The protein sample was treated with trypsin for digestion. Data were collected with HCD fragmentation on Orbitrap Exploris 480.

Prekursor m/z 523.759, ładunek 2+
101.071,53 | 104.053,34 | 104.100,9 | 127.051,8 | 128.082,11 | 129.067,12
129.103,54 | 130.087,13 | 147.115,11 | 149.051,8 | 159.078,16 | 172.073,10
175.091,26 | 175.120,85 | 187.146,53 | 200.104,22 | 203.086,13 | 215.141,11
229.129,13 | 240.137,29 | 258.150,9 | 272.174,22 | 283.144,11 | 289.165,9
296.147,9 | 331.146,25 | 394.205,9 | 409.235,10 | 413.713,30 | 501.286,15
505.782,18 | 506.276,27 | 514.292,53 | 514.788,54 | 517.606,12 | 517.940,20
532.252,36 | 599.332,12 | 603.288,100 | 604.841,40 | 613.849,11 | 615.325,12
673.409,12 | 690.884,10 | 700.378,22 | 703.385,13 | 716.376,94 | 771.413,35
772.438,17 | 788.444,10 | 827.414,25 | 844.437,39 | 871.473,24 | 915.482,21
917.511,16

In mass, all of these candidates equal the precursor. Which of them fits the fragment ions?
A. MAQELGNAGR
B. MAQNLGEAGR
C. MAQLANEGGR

C. b and y ions matched in the spectrum: 6 for A, 6 for B and 9 for C.

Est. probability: 99%
Peak labels:
y1 +R 175.120
y3 +GG 289.165
y5 +NE 532.252
y6 +A 603.288
y7 +L 716.376
y8 +Q 844.437
y9 +A 915.482
b2 +MA 203.086
b3 +Q 331.146
y8-NH3 827.414
y8-H2O^2 413.713
a2 175.091
Imm-Q 101.071
Imm-M 104.053